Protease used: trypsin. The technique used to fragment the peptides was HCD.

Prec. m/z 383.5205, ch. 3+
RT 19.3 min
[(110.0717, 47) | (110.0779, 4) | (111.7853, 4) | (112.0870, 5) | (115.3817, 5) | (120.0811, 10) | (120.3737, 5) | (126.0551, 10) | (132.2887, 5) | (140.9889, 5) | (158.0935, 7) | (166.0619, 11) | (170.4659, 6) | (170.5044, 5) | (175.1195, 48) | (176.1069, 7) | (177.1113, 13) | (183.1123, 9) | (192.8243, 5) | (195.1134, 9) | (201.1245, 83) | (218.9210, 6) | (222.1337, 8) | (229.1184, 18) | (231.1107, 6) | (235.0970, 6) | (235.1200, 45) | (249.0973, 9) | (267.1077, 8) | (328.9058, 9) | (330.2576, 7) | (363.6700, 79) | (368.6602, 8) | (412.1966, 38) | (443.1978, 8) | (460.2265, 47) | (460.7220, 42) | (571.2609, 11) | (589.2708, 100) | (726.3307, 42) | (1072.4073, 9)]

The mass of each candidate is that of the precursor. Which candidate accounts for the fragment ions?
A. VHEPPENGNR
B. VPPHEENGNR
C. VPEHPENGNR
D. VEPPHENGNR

D

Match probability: 99%
Fragment ions: 110.0717 = H immonium | 112.0870 = R-NH3 immonium | 158.0935 = y1-NH3 | 175.1195 = y1 | 195.1134 = internal-PP | 201.1245 = a2 | 229.1184 = b2 | 235.1200 = internal-PH | 249.0973 = internal-HE-H2O | 267.1077 = internal-HE | 363.6700 = y6++ | 412.1966 = y7++ | 443.1978 = y4-NH3 | 460.2265 = y4 | 460.7220 = y8++ | 571.2609 = y5-H2O | 589.2708 = y5 | 726.3307 = y6